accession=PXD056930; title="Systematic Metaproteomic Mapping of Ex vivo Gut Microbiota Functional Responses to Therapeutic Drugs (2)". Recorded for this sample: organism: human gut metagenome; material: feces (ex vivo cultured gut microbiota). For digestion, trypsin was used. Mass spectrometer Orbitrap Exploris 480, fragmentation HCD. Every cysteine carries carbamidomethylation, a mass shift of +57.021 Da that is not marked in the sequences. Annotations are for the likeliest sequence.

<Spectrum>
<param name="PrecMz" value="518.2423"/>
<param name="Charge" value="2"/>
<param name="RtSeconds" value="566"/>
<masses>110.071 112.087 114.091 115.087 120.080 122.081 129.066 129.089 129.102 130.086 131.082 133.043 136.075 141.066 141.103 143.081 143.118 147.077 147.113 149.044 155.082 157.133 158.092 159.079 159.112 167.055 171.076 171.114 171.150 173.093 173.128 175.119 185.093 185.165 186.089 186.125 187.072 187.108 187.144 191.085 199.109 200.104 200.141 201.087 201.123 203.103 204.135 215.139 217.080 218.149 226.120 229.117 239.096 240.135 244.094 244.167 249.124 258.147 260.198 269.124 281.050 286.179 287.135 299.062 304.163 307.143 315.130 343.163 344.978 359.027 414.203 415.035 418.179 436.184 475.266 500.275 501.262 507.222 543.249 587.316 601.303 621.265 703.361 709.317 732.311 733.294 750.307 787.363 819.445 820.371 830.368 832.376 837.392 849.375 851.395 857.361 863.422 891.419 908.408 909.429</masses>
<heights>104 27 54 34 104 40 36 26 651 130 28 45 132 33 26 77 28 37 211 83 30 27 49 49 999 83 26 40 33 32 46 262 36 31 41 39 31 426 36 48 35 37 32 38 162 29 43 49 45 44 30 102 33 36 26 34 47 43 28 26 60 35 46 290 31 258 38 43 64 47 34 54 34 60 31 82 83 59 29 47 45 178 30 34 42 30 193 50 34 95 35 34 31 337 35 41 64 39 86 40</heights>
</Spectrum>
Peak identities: 147.11 [y1]; 307.14 [y2]; 436.18 [y3]; 507.22 [y4]; 621.27 [y5]; 750.31 [y6]; 849.38 [y7]; 187.11 [b2]; 286.18 [b3]; 129.10 [y1-18]; 130.09 [y1-17]; 418.18 [y3-18]; 159.11 [a2]; 315.13 [internal ENA]; 343.16 [internal VEN]; 133.04 [imm(C(cam))]
Proposed peptide: SVVENAECK, high, 99%
Formula: C41H70N12O17S | Monoisotopic mass: 1034.4703 Da | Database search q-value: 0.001 | Neutral mass: 1034.470 Da